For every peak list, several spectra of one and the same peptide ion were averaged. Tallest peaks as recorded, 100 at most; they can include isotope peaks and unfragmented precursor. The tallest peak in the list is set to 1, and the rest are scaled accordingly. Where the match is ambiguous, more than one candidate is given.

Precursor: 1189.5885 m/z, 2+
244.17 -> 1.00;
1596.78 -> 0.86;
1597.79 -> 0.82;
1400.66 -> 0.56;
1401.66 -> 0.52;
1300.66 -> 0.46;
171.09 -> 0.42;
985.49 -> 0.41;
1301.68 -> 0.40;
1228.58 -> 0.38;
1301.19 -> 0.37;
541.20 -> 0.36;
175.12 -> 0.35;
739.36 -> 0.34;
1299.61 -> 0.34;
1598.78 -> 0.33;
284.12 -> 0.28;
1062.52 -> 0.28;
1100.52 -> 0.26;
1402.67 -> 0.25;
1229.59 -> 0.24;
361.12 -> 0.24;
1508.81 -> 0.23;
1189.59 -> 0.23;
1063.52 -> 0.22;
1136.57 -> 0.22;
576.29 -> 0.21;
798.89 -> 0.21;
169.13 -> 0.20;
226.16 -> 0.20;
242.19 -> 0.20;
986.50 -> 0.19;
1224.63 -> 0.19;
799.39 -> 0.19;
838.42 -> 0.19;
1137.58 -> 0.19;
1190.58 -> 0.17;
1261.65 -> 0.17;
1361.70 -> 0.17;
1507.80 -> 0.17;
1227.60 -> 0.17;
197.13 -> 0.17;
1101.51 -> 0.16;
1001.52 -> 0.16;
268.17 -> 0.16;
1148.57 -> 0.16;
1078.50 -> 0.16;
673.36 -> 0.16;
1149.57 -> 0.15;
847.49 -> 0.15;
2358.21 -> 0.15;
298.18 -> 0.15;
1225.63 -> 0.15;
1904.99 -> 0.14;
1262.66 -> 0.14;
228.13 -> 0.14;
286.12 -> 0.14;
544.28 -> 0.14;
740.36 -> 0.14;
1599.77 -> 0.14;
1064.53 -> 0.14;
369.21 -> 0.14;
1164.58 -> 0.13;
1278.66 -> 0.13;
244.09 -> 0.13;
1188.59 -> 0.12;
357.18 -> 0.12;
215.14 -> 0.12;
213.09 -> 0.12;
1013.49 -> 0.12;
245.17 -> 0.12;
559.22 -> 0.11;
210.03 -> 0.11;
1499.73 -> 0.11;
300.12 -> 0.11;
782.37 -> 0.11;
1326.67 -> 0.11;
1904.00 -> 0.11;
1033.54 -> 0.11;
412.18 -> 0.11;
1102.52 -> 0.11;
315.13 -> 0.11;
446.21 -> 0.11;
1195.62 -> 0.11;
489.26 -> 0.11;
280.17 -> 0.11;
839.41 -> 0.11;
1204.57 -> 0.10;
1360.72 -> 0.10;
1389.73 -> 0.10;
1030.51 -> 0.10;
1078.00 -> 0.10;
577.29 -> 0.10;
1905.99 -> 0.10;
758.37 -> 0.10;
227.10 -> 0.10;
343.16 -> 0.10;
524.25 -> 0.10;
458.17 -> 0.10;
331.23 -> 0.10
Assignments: {"242.19": "y2-H2O", "331.23": "y3", "361.12": "b4", "838.42": "y15-NH3 2+", "847.49": "y7", "1033.54": "y9", "1148.57": "y10", "1149.57": "y10 iso1", "1189.59": "p 2+", "1261.65": "y11", "1262.66": "y11 iso1", "1360.72": "y12", "1361.70": "y12 iso1", "1904.99": "y17", "1905.99": "y17 iso1"}
Proposed sequence: DMGGLPDALF(deam)VIDADHEHIAIK
Estimated confidence: probable, 90%
Next best: n/a
Elemental formula: C106H164N26O34S | Protein: Small ribosomal subunit protein uS2 (rpsB, P0A7V0) | Residues: 153-174

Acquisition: In terms of species, the sample is from Escherichia coli. Fragmentation by HCD.